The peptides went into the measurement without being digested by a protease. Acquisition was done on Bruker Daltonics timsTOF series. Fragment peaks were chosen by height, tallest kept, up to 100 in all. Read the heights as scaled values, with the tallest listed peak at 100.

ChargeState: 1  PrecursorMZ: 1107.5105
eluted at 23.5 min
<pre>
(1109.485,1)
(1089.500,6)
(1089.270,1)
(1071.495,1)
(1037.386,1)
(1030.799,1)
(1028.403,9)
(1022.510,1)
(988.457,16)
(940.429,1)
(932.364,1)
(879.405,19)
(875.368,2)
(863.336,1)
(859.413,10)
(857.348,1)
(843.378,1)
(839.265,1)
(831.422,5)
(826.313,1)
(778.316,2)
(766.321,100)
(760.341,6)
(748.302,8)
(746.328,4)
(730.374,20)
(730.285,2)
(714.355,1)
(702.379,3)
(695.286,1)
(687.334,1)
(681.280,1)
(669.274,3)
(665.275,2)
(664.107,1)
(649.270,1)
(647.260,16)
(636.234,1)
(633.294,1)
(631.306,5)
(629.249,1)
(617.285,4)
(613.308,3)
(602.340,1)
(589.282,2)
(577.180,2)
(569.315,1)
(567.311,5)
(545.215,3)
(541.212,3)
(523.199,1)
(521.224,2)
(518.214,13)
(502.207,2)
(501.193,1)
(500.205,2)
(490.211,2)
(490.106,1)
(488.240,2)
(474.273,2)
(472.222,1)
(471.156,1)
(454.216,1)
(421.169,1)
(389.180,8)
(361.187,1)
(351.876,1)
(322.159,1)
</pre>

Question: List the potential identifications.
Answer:
1) VELPQYEET: 99%

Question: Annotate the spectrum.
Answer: 766.321 y6, 730.374 b6, 879.405 y7, 988.457 b8, 647.260 int PQYEE, 518.214 int PQYE, 859.413 b7, 389.180 int PQY, 1089.500 precursor-18, 567.311 b5, 831.422 a7, 702.379 a6, 669.274 y5, 541.212 y4, 523.199 y4-18, 421.169 int QYE

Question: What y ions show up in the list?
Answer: y4, y5, y6 and y7.

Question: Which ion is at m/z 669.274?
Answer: The peak at m/z 669.274 is assigned to y5, which represents the last 5 residues (QYEET), charge 1+.

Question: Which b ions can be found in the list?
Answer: b5, b6, b7 and b8.

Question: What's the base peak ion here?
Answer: At m/z 766.321: y6, corresponding to the last 6 residues (PQYEET), charge 1+.